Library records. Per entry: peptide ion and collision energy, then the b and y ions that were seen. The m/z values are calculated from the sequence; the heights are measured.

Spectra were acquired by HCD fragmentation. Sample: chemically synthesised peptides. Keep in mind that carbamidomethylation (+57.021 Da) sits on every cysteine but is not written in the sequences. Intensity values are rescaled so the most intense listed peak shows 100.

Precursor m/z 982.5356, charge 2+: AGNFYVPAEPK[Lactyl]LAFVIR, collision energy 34
(129.07 | 3) (b2)
(175.12 | 21) (y1)
(243.11 | 22) (b3)
(288.20 | 5) (y2)
(390.18 | 11) (b4)
(534.34 | 3) (y4)
(553.24 | 9) (b5)
(605.38 | 4) (y5)
(652.31 | 3) (b6)
(656.88 | 2) (y11²⁺)
(718.46 | 3) (y6)
(1015.63 | 30) (y8)
(1144.67 | 2) (y9)
(1215.71 | 3) (y10)
(1312.76 | 100) (y11)
(1411.83 | 10) (y12)

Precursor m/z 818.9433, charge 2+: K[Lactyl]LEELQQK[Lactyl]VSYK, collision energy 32
(147.11 | 24) (y1)
(310.18 | 17) (y2)
(314.21 | 47) (b2)
(397.21 | 56) (y3)
(443.25 | 100) (b3)
(496.28 | 14) (y4)
(533.30 | 4) (y8²⁺)
(571.31 | 22) (b8²⁺)
(572.29 | 22) (b4)
(685.38 | 15) (b5)
(696.39 | 6) (y5)
(813.44 | 1) (b6)
(824.45 | 29) (y6)
(941.49 | 2) (b7)
(952.51 | 29) (y7)
(1065.59 | 29) (y8)
(1194.64 | 17) (y9)
(1240.68 | 2) (b9)
(1323.68 | 52) (y10)
(1436.76 | 9) (y11)
(1490.77 | 1) (b11)

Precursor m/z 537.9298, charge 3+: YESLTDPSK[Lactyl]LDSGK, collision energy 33
(147.11 | 100) (y1)
(204.13 | 23) (y2)
(291.17 | 68) (y3)
(293.11 | 63) (b2)
(380.15 | 14) (b3)
(406.19 | 16) (y4)
(509.76 | 11) (y9²⁺)
(519.28 | 28) (y5)
(560.28 | 27) (y10²⁺)
(616.82 | 11) (y11²⁺)
(660.34 | 37) (y12²⁺)
(719.39 | 23) (y6)
(724.86 | 14) (y13²⁺)
(903.48 | 80) (y8)
(1018.51 | 22) (y9)
(1119.55 | 31) (y10)

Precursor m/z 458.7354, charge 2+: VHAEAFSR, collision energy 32
(175.12 | 40) (y1)
(237.13 | 64) (b2)
(262.15 | 30) (y2)
(305.15 | 1) (y5²⁺)
(308.17 | 10) (b3)
(328.16 | 1) (b6²⁺)
(371.68 | 1) (b7²⁺)
(409.20 | 100) (y7²⁺)
(437.21 | 1) (b4)
(480.26 | 9) (y4)
(508.25 | 3) (b5)
(609.30 | 27) (y5)
(655.32 | 1) (b6)
(680.34 | 95) (y6)
(817.40 | 3) (y7)

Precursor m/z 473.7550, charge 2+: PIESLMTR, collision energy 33
(175.12 | 24) (y1)
(211.14 | 15) (b2)
(276.17 | 2) (y2)
(340.19 | 4) (b3)
(407.21 | 6) (y3)
(427.22 | 2) (b4)
(520.29 | 6) (y4)
(607.32 | 38) (y5)
(736.37 | 100) (y6)
(849.45 | 45) (y7)

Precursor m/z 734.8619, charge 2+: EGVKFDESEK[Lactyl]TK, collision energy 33
(147.11 | 13) (y1)
(187.07 | 25) (b2)
(248.16 | 24) (y2)
(286.14 | 7) (b3)
(414.23 | 3) (b4)
(448.28 | 22) (y3)
(561.30 | 9) (b5)
(577.32 | 8) (y4)
(592.30 | 46) (y9²⁺)
(611.29 | 2) (b10²⁺)
(641.83 | 4) (y10²⁺)
(661.81 | 1) (b11²⁺)
(664.35 | 19) (y5)
(670.34 | 15) (y11²⁺)
(676.33 | 5) (b6)
(793.39 | 22) (y6)
(805.37 | 4) (b7)
(892.40 | 2) (b8)
(908.42 | 51) (y7)
(1021.45 | 7) (b9)
(1055.49 | 100) (y8)
(1183.58 | 26) (y9)
(1221.56 | 4) (b10)
(1282.65 | 1) (y10)
(1322.61 | 3) (b11)

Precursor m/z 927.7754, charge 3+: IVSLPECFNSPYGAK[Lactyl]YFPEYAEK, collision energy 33
(147.11 | 10) (y1)
(213.16 | 29) (b2)
(276.16 | 6) (y2)
(300.19 | 24) (b3)
(347.19 | 15) (y3)
(368.68 | 4) (y6²⁺)
(413.28 | 4) (b4)
(510.26 | 27) (y4)
(623.80 | 2) (y9²⁺)
(639.30 | 8) (y5)
(639.37 | 1) (b6)
(736.35 | 100) (y6)
(817.89 | 5) (y13²⁺)
(883.42 | 53) (y7)
(1046.48 | 48) (y8)
(1246.60 | 13) (y9)
(1317.64 | 5) (y10)
(1374.66 | 17) (y11)
(1537.72 | 5) (y12)
(1634.77 | 10) (y13)

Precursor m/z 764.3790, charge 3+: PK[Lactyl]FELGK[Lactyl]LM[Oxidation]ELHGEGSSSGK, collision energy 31
(147.11 | 29) (y1)
(204.13 | 6) (y2)
(291.17 | 10) (y3)
(298.18 | 100) (b2)
(378.20 | 6) (y4)
(445.24 | 46) (b3)
(472.76 | 8) (b7²⁺)
(479.73 | 11) (y10²⁺)
(522.25 | 13) (y6)
(529.30 | 8) (b8²⁺)
(574.29 | 25) (b4)
(651.29 | 25) (y7)
(667.34 | 20) (b10²⁺)
(674.31 | 5) (y13²⁺)
(687.37 | 2) (b5)
(708.32 | 29) (y8)
(744.39 | 26) (b6)
(802.88 | 18) (y15²⁺)
(845.37 | 22) (y9)
(859.42 | 13) (y16²⁺)
(923.95 | 4) (y17²⁺)
(944.51 | 36) (b7)
(958.46 | 11) (y10)
(997.48 | 11) (y18²⁺)
(1044.50 | 3) (b18²⁺)
(1057.59 | 5) (b8)
(1087.50 | 11) (y11)
(1097.54 | 2) (y19²⁺)
(1234.54 | 2) (y12)
(1333.67 | 4) (b10)

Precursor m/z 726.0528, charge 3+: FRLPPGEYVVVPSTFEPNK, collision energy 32
(131.08 | 10) (y2²⁺)
(147.11 | 53) (y1)
(261.16 | 5) (y2)
(304.18 | 3) (b2)
(358.21 | 45) (y3)
(399.22 | 60) (b7²⁺)
(460.23 | 47) (y8²⁺)
(480.75 | 20) (b8²⁺)
(487.25 | 8) (y4)
(509.76 | 12) (y9²⁺)
(530.28 | 42) (b9²⁺)
(579.82 | 2) (b10²⁺)
(629.35 | 1) (b11²⁺)
(634.32 | 6) (y5)
(677.88 | 4) (b12²⁺)
(735.37 | 7) (y6)
(754.89 | 4) (y13²⁺)
(797.43 | 40) (b7)
(822.40 | 5) (y7)
(919.45 | 100) (y8)
(936.99 | 2) (y17²⁺)
(960.49 | 51) (b8)
(1018.52 | 17) (y9)
(1059.56 | 24) (b9)
(1117.59 | 21) (y10)
(1158.63 | 16) (b10)
(1257.70 | 9) (b11)